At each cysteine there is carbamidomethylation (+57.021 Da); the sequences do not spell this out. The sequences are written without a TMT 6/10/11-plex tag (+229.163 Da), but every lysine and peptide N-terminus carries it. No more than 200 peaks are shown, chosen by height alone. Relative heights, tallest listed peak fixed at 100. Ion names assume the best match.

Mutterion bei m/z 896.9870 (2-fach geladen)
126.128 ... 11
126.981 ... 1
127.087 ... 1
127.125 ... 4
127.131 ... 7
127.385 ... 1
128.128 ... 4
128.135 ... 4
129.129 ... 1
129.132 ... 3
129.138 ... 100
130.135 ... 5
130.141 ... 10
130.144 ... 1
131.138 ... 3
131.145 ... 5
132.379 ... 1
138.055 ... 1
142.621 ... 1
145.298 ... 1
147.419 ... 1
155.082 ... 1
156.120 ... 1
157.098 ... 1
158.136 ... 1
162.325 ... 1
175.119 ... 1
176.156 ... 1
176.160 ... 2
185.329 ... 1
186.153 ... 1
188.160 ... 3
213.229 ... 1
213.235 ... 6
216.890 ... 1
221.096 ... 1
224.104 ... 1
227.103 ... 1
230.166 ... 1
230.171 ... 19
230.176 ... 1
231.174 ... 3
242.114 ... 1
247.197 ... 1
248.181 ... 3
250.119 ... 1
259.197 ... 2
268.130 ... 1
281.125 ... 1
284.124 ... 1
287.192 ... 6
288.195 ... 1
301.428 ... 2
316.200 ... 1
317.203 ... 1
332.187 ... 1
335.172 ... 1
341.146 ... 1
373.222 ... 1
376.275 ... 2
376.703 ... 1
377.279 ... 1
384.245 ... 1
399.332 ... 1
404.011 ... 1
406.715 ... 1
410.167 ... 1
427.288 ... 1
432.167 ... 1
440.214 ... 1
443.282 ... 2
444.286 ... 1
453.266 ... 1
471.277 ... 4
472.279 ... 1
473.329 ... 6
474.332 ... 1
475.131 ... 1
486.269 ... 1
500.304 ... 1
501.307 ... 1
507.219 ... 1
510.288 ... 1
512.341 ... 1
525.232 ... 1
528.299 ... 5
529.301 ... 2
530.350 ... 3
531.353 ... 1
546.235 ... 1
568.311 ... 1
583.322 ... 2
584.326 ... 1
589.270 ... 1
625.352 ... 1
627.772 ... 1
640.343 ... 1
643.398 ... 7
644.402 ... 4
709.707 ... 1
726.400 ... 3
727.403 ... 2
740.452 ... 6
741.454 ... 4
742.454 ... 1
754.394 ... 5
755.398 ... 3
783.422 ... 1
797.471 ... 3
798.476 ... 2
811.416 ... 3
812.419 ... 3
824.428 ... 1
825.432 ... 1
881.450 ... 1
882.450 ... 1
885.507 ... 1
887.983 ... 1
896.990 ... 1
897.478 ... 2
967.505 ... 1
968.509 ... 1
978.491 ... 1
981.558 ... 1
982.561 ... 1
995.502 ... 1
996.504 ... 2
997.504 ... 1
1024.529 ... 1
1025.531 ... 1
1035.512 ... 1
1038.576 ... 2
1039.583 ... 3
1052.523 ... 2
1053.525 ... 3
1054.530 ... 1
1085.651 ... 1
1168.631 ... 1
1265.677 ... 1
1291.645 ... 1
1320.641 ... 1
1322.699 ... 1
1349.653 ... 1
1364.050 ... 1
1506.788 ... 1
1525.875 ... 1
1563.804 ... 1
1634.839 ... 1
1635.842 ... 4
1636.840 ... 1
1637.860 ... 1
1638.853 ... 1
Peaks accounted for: 175.119: y(1) +R | 640.343: y(5) | 754.394: y(6) +N | 996.504: y(8) +EL | 1506.788: y(12) | 287.192: b(1) +G | 1039.583: b(7) | 259.197: a(1) | 887.983: precursor-H2O++ | 230.171: cleaved tag | 126.128: reporter ion | 127.125: reporter ion | 127.131: reporter ion | 128.128: reporter ion | 128.135: reporter ion | 129.129: reporter ion | 129.132: reporter ion | 129.138: reporter ion | 130.135: reporter ion | 130.141: reporter ion | 130.144: reporter ion | 131.138: reporter ion | 131.145: reporter ion | 231.174: cleaved tag iso1 | 288.195: b(1) iso1 | 755.398: y(6) iso1 | 997.504: y(8) iso1
Peptide call: GYIAYELNSLQHR, probability 40%
Observed mass: 1791.959 Da

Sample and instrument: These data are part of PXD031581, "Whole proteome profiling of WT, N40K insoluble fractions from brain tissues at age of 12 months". This one is from Mus musculus. Hippocampus extracted with RIPA; insoluble pellet in 8 M urea/2% SDS, in-gel digestion, TMT labeling, basic pH RP-HPLC into 80 fractions, 2.5 h C18 nanoLC gradient, Q Exactive HF data-dependent MS/MS. Conditions of this sample: run type: fraction series; material: hippocampus; time: 12 months of age; extract: RIPA-insoluble fraction (8 M urea, 2% SDS); tmt mix: wild type and N40K transgenic; fraction: 34. The sample was digested using trypsin. The spectra come from Q Exactive HF, and fragmentation was by HCD.